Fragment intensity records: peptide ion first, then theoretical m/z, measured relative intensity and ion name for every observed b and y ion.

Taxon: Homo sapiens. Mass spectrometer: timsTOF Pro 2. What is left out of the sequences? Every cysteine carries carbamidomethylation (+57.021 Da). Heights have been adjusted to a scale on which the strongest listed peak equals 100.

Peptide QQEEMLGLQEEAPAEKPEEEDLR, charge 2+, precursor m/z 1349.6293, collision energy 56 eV
288.2030 89 y2
386.1670 6 b3
515.2096 64 b4
532.2725 100 y4
646.2501 61 b5
661.3151 47 y5
759.3342 42 b6
887.4105 82 y7
929.4397 79 b8
1057.4983 59 b9
1312.6379 26 y11
1386.6206 21 b12

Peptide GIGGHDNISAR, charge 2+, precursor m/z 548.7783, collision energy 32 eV
422.2146 42 b5
446.2722 54 y4
537.2416 95 b6
560.3151 96 y5
651.2845 30 b7
675.3420 100 y6
764.3686 59 b8
812.4009 28 y7
851.4006 26 b9
869.4224 51 y8
926.4438 95 y9

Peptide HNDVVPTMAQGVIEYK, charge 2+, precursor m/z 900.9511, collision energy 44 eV
252.1091 47 b2
367.1360 100 b3
466.2045 81 b4
552.3028 75 y4
565.2729 60 b5
651.3712 69 y5
708.3926 37 y6
763.3734 64 b7
836.4512 41 y7
965.4509 53 b9
1139.5765 65 y10
1236.6293 46 y11
1249.5994 45 b12
1335.6978 15 y12

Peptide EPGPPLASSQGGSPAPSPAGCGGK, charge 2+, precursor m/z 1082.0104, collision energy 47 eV
421.1864 95 y4
478.2079 100 y5
549.2449 79 y6
646.2977 76 y7
662.3508 77 b7
830.3825 50 y9
836.4149 77 b9
998.4724 37 y11
1199.5474 49 y14
1572.7072 19 y18

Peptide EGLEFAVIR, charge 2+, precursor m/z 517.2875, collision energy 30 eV
387.2714 37 y3
458.3085 100 y4
605.3770 50 y5
647.3035 39 b6
734.4196 77 y6
847.5036 33 y7
904.5251 44 y8

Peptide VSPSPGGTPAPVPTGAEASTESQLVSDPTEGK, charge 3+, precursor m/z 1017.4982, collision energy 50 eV
531.2773 85 y5
646.3043 100 y6
683.3359 61 b8
733.3363 45 y7
851.4258 52 b10
945.4888 41 y9
1160.5793 99 y11
1373.7059 65 b16

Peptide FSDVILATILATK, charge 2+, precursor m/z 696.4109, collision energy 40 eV
319.1976 88 y3
350.1347 100 b3
432.2816 94 y4
449.2031 56 b4
545.3657 45 y5
562.2871 50 b5
646.4134 48 y6
717.4505 75 y7
830.5346 27 y8
943.6187 40 y9
1042.6870 16 y10
1244.7460 87 y12
1245.7089 13 b12